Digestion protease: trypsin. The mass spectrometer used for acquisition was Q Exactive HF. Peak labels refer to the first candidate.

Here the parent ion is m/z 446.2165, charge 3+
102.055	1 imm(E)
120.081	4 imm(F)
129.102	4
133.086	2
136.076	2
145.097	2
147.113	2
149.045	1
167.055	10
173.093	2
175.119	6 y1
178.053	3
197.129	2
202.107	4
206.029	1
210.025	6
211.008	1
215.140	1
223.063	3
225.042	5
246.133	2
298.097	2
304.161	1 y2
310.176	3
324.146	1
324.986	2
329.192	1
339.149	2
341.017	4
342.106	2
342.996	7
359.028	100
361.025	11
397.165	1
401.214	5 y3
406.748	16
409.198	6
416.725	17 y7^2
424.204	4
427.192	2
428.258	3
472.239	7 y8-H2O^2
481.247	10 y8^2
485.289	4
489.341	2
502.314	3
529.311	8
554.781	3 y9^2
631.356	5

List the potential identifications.
1. NNFEGAFRPER (0.99)

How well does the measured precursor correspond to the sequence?
By calculation the m/z is 446.2179, which means an error of -3.2 ppm.

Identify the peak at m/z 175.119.
The ion y1 accounts for m/z 175.119: the last residue (R), charge 1+.